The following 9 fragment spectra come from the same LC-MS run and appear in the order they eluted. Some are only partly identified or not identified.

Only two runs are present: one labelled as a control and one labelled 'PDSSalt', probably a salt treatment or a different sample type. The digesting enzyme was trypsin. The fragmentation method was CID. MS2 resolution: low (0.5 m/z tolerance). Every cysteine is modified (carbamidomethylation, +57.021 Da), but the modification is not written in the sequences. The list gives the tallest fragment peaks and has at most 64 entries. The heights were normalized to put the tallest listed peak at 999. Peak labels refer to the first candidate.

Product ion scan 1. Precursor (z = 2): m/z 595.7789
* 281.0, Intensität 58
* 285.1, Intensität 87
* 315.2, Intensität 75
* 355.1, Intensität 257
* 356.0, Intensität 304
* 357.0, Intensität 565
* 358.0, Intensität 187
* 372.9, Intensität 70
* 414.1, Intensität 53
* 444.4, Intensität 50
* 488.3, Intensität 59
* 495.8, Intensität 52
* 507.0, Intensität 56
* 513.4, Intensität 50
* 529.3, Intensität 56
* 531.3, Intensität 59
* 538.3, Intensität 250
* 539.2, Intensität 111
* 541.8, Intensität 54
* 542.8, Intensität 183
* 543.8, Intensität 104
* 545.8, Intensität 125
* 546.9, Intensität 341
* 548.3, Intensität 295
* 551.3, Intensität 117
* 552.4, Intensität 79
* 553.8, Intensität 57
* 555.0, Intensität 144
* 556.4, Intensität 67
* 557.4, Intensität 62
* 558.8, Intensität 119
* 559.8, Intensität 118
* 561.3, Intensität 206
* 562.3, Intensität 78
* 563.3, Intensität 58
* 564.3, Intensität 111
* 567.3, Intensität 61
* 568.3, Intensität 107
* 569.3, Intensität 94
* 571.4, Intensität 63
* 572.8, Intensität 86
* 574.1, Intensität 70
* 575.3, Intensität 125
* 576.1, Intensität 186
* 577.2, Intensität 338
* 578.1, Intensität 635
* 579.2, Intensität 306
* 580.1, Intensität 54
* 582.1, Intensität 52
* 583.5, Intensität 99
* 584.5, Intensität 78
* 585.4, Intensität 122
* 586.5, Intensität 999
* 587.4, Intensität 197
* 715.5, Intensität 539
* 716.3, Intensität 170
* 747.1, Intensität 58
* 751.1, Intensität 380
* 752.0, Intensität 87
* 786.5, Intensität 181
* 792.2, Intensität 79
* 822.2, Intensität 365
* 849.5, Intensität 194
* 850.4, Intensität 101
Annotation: y3 315.2; y8 849.5; y10 2+ 538.3; b6-NH3 567.3; prec-H2O 2+ 586.5; y8 13C 850.4
Ranked matches:
1. NPEGGEYQPAK selected as M+1 - tentative

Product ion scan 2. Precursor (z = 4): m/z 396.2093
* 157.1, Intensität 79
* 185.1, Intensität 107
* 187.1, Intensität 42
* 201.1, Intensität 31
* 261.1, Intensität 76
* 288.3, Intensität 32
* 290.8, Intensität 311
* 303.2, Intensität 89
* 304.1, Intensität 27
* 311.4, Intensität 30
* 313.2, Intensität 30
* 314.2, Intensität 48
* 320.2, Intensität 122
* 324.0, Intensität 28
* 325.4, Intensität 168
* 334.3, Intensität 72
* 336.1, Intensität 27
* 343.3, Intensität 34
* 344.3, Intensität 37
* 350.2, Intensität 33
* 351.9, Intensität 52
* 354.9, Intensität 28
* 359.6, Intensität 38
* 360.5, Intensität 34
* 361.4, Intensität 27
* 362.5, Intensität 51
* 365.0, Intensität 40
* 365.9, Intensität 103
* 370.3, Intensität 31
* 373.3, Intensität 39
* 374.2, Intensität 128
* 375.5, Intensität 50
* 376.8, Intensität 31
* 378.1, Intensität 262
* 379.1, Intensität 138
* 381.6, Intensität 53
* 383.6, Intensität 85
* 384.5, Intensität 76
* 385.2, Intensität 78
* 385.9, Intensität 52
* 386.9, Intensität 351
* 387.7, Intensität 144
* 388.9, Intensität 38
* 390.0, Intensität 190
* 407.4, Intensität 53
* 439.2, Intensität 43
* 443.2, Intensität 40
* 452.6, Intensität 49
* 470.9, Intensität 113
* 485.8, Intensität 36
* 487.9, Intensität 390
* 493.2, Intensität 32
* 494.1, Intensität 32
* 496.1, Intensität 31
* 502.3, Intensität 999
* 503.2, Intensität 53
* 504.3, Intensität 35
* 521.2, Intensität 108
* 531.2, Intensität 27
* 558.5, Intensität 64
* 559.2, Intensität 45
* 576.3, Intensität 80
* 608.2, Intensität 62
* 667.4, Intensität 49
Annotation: y2 303.2; b6 439.2; b8 2+ 320.2
Ranked matches:
1. AAAPGAAEGATGQPKQR selected as M+1 - speculative

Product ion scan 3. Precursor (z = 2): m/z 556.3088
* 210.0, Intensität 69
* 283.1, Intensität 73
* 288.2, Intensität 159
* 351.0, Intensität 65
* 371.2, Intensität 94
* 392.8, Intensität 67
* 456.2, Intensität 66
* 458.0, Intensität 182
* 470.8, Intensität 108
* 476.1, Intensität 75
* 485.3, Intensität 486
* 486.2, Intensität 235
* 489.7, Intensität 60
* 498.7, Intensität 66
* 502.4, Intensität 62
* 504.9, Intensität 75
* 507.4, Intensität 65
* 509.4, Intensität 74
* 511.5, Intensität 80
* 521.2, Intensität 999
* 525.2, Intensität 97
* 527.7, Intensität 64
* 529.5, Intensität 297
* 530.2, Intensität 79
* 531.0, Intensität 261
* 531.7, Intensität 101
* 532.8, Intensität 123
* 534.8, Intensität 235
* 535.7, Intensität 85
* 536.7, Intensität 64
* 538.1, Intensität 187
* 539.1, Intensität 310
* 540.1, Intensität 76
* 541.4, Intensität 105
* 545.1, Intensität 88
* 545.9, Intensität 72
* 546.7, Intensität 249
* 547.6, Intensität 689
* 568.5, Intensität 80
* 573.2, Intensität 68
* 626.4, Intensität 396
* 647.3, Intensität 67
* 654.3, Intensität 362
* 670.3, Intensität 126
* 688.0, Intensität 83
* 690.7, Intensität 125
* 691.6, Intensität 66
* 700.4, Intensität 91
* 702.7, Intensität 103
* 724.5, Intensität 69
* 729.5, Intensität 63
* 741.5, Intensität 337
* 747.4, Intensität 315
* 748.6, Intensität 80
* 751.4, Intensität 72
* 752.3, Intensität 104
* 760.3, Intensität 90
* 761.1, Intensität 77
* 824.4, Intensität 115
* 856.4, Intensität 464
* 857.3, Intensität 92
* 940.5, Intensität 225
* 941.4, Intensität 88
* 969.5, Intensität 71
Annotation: y2 288.2; y6 626.4; y7 741.5; y8 856.4; y9 969.5; y9 2+ 485.3; y10 2+ 521.2; b4 371.2; b7 654.3; b9 824.4; y7-NH3 724.5; prec-H2O 2+ 547.6; y8 13C 857.3
Ranked matches:
1. AALDDPAGLLR - firm
Modifications: none
Elemental formula: C48H82N14O16
Bond coverage: 7 of 10
Residues whose order the peaks leave open: P6-A7, G8-L9, L10-R11

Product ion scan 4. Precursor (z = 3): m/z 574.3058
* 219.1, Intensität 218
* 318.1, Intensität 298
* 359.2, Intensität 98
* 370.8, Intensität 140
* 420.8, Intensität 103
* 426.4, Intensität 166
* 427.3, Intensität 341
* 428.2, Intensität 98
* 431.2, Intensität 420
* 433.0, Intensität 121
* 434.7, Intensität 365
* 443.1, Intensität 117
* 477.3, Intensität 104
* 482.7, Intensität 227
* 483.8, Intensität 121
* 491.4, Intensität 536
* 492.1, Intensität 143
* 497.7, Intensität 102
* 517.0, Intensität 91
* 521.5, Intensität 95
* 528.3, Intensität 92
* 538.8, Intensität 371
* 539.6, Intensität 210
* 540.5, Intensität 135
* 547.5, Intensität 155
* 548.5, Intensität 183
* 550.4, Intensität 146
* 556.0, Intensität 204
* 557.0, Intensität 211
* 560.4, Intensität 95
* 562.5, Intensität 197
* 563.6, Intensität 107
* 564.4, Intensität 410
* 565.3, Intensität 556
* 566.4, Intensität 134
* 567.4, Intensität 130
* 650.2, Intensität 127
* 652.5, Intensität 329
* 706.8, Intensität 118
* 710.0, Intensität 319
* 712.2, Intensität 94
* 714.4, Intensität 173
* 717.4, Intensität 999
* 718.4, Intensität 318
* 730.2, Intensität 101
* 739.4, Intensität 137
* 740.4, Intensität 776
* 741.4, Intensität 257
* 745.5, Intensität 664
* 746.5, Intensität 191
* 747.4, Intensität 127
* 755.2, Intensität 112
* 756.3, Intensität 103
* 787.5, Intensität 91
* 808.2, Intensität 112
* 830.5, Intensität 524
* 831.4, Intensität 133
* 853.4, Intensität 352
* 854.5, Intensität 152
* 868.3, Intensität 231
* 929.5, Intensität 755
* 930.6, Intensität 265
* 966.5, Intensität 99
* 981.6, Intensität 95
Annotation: nothing assigned
Ranked matches: unidentified

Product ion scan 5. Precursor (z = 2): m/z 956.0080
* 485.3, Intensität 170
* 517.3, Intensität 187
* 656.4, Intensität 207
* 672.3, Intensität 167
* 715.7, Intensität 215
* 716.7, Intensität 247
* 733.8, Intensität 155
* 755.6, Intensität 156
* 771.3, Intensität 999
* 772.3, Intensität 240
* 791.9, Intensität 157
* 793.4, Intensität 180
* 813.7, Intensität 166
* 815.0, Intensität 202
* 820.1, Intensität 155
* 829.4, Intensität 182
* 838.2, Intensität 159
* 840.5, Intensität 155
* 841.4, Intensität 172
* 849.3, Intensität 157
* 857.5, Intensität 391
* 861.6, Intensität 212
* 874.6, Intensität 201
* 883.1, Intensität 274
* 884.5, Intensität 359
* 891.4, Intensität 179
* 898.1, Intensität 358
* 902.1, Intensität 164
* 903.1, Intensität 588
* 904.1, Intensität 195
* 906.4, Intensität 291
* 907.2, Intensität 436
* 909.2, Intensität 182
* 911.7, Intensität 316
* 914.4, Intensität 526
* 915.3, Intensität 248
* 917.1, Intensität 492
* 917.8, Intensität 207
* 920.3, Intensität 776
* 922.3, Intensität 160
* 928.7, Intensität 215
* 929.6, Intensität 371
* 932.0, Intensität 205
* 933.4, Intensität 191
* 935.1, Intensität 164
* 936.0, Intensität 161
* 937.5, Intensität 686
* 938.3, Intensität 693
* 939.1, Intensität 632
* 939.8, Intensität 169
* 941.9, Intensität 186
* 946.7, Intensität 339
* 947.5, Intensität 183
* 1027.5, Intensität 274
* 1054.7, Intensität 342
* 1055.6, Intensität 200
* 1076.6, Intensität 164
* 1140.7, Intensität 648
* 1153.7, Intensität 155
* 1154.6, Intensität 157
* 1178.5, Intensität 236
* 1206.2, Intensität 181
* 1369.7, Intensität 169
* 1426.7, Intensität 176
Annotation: y4 485.3; y6 656.4; y7 771.3; y8 884.5; y10 1054.7; y11 1153.7; y13 1369.7; b8 857.5; b10 1027.5; b11 1140.7; b14 1426.7; a8 829.4; y7 13C 772.3; y10 13C 1055.6
Ranked matches:
1. LEGIESEVVALN[Deamidated]GNPQLK - fair

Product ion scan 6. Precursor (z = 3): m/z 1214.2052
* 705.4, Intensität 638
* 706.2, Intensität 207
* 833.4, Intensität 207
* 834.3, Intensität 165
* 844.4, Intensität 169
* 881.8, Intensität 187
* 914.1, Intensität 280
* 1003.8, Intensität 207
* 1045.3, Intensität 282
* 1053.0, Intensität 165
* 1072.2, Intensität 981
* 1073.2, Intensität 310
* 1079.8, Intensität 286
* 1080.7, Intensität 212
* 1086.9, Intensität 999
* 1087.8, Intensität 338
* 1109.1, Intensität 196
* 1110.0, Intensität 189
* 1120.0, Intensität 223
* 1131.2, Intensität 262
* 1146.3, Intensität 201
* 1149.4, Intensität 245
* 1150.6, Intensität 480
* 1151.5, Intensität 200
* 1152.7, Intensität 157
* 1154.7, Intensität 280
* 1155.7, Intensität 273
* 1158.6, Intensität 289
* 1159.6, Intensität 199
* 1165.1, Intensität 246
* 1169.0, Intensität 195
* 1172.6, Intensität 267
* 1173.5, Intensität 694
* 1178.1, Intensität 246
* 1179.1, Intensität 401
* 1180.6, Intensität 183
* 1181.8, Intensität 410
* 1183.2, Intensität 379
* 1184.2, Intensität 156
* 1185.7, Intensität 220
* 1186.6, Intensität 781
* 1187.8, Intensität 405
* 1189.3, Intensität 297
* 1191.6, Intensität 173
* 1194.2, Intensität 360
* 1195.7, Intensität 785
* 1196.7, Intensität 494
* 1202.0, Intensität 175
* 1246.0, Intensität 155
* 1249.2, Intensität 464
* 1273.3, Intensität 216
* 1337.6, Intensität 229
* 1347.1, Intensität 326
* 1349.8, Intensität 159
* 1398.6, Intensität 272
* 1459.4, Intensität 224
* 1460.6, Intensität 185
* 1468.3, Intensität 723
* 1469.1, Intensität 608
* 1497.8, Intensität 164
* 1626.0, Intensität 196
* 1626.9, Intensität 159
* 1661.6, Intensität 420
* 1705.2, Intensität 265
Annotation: y7 705.4; y8 833.4; y11 1149.4; b10 1154.7; b15 2+ 881.8; b21 2+ 1146.3; b23 2+ 1246.0; b27 2+ 1468.3; b30 2+ 1626.0; b31 2+ 1661.6; b32 2+ 1705.2; b25-H2O 2+ 1337.6; y7 13C 706.2
Ranked matches:
1. MFIQEESAFAHNEVEEITAGGEASNDQPSMASGR selected as M+1 - good
Modifications: none
Elemental formula: C151H231N43O58S2
Bond coverage: 9 of 33
Residues whose order the peaks leave open: M1-A10, H11-E15, E16-G21, E22-A23, S24-D26, P28-M30, G33-R34

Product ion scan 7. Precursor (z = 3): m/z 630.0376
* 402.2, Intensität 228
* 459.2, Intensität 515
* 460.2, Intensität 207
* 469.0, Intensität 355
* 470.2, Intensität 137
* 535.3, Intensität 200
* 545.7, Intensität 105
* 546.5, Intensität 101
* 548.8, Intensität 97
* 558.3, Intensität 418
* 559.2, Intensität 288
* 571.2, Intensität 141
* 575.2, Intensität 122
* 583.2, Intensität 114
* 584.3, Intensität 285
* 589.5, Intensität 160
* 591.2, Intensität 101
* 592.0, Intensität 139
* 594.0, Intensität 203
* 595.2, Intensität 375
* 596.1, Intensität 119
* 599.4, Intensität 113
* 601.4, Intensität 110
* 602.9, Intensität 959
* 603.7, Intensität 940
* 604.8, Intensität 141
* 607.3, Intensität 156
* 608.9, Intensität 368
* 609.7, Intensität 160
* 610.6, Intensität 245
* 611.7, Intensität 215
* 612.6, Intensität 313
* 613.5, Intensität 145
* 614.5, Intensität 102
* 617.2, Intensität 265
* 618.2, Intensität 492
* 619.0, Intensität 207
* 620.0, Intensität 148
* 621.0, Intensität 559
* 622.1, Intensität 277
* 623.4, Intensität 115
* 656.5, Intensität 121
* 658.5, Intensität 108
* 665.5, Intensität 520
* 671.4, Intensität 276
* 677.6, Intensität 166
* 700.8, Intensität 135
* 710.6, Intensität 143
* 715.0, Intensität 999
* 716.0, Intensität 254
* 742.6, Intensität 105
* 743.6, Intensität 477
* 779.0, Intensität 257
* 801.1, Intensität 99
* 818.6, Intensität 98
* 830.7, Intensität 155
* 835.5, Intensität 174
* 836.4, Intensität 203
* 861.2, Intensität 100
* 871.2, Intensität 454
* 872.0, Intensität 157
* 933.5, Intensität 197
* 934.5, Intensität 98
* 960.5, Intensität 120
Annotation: y4 402.2; y5 459.2; y6 558.3; y7 671.4; y9 933.5; y16 2+ 830.7; b10 2+ 535.3; b11 2+ 608.9; b12 2+ 665.5; b13 2+ 715.0; b14 2+ 743.6; b15 2+ 779.0; b16 2+ 835.5; b17 2+ 871.2; y5 13C 460.2; y9 13C 934.5
Ranked matches:
1. KVQIPTSSLDFLVGALAK selected as M+1 - firm
Modifications: none
Elemental formula: C87H147N21O25
Bond coverage: 10 of 17
Residues whose order the peaks leave open: K1-V2, Q3-L9

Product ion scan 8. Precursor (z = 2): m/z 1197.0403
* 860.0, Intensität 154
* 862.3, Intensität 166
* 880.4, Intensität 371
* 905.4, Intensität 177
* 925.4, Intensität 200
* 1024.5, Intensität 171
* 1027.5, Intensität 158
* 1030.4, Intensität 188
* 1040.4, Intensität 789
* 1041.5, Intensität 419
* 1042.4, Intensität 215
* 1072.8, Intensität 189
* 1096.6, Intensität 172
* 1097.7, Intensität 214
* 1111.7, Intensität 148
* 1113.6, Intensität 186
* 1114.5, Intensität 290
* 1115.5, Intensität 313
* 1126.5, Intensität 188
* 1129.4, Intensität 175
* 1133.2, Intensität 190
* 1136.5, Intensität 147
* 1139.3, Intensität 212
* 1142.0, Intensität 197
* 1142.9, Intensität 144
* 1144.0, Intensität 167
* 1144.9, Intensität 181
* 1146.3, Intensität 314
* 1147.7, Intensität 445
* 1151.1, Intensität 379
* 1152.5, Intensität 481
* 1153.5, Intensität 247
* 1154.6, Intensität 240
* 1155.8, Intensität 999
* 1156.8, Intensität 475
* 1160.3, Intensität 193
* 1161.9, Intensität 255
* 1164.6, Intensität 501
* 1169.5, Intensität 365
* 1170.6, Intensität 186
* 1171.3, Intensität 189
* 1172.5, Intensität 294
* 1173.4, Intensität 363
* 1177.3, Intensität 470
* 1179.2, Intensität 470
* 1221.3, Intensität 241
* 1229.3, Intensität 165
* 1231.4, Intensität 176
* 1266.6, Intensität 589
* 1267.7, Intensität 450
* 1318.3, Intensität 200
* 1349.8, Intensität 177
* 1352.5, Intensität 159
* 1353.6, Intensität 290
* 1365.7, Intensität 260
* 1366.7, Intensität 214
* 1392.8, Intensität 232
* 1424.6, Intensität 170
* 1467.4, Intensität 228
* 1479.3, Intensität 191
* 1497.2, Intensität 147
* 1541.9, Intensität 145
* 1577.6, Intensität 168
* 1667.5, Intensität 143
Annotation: y7 925.4; y8 1040.4; y10 1266.6; y11 1365.7; b7 880.4; b8 1027.5; b9 1126.5; b11 1352.5; b12 1467.4; y9-NH3 1136.5; b7-H2O 862.3; y8 13C 1041.5; y10 13C 1267.7; y11 13C 1366.7
Ranked matches:
1. EVEEYDDFVLLDLEEEYSR selected as M+1 - good
Modifications: none
Elemental formula: C106H154N22O41
Bond coverage: 5 of 18
Residues whose order the peaks leave open: E1-D7, L13-R19

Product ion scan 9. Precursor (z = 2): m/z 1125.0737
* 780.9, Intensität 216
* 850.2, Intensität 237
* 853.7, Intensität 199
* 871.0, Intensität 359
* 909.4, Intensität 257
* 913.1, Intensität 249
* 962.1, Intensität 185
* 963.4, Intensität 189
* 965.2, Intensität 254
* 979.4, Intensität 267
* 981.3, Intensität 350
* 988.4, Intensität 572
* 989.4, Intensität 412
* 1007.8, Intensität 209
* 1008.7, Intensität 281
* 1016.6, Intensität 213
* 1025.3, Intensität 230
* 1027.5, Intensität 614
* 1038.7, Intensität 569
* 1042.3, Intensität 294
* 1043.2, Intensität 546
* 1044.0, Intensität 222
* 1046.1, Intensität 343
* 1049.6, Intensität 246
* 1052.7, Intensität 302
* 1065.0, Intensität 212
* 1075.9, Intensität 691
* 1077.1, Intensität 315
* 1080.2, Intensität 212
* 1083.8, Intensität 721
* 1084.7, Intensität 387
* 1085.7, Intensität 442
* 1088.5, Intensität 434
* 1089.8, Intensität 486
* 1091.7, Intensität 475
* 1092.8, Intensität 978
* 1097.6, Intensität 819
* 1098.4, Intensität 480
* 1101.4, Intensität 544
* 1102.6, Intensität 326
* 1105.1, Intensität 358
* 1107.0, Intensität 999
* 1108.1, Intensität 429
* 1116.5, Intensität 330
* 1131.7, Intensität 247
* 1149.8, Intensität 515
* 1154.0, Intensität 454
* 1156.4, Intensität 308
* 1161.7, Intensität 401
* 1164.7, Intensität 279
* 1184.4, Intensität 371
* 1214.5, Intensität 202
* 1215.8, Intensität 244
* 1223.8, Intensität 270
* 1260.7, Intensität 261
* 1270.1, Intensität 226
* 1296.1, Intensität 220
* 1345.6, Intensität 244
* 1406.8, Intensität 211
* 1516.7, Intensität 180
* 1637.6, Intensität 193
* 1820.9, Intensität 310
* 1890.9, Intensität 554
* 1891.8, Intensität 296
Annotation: y9 988.4; y10 1101.4; y11 1214.5; b7 850.2; b8 963.4; b11 1260.7; b17 1890.9; b9-H2O 1016.6; y9 13C 989.4; b17 13C 1891.8
Ranked matches:
1. EETVEYVLALIDEMLAANPK selected as M+1 - tentative